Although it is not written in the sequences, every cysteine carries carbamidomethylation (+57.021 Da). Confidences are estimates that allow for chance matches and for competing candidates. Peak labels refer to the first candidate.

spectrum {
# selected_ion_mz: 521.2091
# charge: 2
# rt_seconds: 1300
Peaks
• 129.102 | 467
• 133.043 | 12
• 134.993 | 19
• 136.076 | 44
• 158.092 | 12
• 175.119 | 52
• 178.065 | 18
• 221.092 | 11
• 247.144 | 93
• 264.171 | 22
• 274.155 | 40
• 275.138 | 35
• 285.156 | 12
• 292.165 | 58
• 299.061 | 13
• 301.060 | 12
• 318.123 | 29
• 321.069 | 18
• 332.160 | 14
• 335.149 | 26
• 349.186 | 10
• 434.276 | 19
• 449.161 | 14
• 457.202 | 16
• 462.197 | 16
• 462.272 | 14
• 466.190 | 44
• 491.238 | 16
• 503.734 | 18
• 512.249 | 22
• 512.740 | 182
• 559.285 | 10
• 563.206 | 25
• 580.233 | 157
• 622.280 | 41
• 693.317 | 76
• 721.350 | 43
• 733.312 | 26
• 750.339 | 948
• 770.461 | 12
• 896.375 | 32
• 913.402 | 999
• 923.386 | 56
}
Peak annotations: a1 at 133.043, y1-17 at 158.092, y1 at 175.119, b2 at 321.069, y4 at 491.238, y5 at 622.280, y6 at 721.350
Possible sequences:
1) CCVMMQGR	probable
Mods: only the fixed ones
Formula: C38H68N14O12S4
Mass error: +1.2 ppm
Share of listed intensity explained: 5%
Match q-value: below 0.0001
Measured neutral mass: 1040.404 Da
Residues the ladder does not order: M5-G7
Looks chimeric with: KYGLNMCR/2 at m/z 521.25, with b2 at 292.165, y2 at 335.149, b3 at 349.186, b4 at 462.272, y3 at 466.190, y4 at 580.233, y5 at 693.317, y6 at 750.339, y7 at 913.402

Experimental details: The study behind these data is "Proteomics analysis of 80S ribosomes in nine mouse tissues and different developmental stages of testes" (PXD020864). Source organism: Mus musculus. The sample: material: liver; time: adult; extract: 80S ribosome (monosome) proteins. The protein sample was treated with trypsin for digestion. Acquired on Orbitrap Fusion Lumos with HCD.